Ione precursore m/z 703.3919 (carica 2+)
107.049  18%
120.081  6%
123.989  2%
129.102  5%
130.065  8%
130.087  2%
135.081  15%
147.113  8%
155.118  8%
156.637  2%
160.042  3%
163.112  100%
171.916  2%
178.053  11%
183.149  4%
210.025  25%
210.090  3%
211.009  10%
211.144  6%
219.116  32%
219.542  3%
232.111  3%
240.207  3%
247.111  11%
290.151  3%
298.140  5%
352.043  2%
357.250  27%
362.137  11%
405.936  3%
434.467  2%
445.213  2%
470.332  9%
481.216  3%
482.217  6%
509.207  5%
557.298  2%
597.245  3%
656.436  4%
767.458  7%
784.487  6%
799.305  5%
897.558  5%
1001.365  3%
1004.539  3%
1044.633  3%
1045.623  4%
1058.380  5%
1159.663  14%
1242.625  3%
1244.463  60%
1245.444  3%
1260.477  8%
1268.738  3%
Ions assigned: 147.113 [y1]; 357.250 [y3]; 470.332 [y4]; 656.436 [y6]; 784.487 [y7]; 1044.633 [y9]; 1159.663 [y10]; 247.111 [b2]; 362.137 [b3]; 509.207 [b4]; 129.102 [y1-H2O]; 130.087 [y1-NH3]; 767.458 [y7-NH3]; 298.140 [b3-CH4SO]; 1242.625 [b11-NH3]; 219.116 [a2]; 120.081 [imm. F]
Leading candidate: M(+15.99)VDFIQSVLPIK, probability 99%
PTMs: oxidation on M1 | Formula: C65H108N14O18S | Stretches of unproven order: M1-V2, S7-V8, P10-I11

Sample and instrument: The digest was prepared with trypsin. The instrument in this experiment was Q Exactive; ions were fragmented by HCD.